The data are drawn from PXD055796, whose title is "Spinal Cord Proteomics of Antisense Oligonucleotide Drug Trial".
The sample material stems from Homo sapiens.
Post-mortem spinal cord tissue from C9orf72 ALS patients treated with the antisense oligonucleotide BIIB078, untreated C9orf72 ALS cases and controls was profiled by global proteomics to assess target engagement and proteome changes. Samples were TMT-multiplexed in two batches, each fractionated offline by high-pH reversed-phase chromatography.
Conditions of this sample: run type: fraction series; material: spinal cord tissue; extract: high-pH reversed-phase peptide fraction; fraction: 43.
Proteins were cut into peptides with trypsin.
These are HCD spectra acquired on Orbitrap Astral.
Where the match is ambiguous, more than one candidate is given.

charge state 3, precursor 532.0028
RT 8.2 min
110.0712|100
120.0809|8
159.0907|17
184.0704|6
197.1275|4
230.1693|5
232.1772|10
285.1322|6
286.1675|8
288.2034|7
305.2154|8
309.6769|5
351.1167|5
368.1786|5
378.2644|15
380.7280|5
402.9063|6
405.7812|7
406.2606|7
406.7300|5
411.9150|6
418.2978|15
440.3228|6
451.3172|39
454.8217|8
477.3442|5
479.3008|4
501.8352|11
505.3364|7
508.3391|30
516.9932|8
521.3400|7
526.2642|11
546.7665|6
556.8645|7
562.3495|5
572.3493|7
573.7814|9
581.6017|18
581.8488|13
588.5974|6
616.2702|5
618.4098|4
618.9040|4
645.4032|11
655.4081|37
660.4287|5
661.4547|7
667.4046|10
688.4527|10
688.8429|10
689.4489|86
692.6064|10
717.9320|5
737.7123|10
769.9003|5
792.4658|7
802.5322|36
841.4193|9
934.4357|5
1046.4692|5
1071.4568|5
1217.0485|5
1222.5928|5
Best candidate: [TMTpro]-TVLAIHFGK[TMTpro] 99%
Modifications: a TMTpro tag on the N-terminus and a TMTpro tag on K9; Elemental formula: C63[13C]14H126N14[15N]4O17; Bonds covered: 7 of 8; Measured neutral mass: 1592.987 Da; Order not shown by the fragments: V2-L3
Fragment ions:
110.0712|100 immonium H
120.0809|8 immonium F
159.0907|17 unknown
184.0704|6 unknown
197.1275|4 unknown
230.1693|5 unknown
232.1772|10 unknown
285.1322|6 int. HF
286.1675|8 unknown
288.2034|7 unknown
305.2154|8 intact tag
309.6769|5 unknown
351.1167|5 unknown
368.1786|5 unknown
378.2644|15 a1
380.7280|5 unknown
402.9063|6 unknown
405.7812|7 unknown
406.2606|7 b1
406.7300|5 unknown
411.9150|6 unknown
418.2978|15 unknown
440.3228|6 unknown
451.3172|39 y1
454.8217|8 unknown
477.3442|5 unknown
479.3008|4 unknown
501.8352|11 unknown
505.3364|7 unknown
508.3391|30 y2
516.9932|8 unknown
521.3400|7 unknown
526.2642|11 unknown
546.7665|6 unknown
556.8645|7 unknown
562.3495|5 unknown
572.3493|7 b8 2+
573.7814|9 unknown
581.6017|18 unknown
581.8488|13 unknown
588.5974|6 unknown
616.2702|5 unknown
618.4098|4 b3
618.9040|4 unknown
645.4032|11 unknown
655.4081|37 y3
660.4287|5 unknown
661.4547|7 a4
667.4046|10 unknown
688.4527|10 unknown
688.8429|10 unknown
689.4489|86 b4
692.6064|10 unknown
717.9320|5 unknown
737.7123|10 unknown
769.9003|5 unknown
792.4658|7 y4
802.5322|36 b5
841.4193|9 unknown
934.4357|5 unknown
1046.4692|5 unknown
1071.4568|5 unknown
1217.0485|5 unknown
1222.5928|5 unknown